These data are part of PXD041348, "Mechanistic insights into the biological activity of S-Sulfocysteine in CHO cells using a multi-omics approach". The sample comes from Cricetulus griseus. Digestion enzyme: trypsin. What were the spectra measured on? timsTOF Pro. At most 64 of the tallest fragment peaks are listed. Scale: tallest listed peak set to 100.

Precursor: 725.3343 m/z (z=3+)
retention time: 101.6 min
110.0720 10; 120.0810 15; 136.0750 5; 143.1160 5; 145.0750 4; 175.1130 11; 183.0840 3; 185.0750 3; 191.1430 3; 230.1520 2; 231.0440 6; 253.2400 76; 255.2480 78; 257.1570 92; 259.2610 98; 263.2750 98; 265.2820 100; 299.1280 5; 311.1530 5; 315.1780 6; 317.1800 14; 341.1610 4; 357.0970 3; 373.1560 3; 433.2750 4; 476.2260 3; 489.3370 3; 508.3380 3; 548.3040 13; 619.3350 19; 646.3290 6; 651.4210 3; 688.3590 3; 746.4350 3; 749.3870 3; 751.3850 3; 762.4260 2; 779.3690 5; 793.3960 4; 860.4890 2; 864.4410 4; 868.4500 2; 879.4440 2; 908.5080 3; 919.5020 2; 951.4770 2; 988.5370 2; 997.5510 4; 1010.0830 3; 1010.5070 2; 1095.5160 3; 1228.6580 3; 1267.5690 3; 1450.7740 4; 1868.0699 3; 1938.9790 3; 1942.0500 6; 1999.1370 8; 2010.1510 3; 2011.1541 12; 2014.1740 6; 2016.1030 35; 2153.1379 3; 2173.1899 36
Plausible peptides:
- [+304.2071]-QDAC[+57.0215]QGDSGSAFAVWDR 90%
Modifications: a TMTpro tag on the N-terminus and carbamidomethylation on C4
Precursor error: -0.4 ppm
Bonds covered: 11 of 16
Protein: Complement C1r subcomponent (C1r, G3GUR1)
Residues: 647-663
Organism: Cricetulus griseus
Measured neutral mass: 2172.981 Da
Labelled peaks:
m/z 120.08: imm F
m/z 433.28: b1
m/z 476.23: y3
m/z 548.30: b2
m/z 619.34: b3
m/z 646.33: y5
m/z 779.37: b4
m/z 793.40: y6
m/z 864.44: y7
m/z 951.48: y8
m/z 1095.52: y10
m/z 1267.57: y12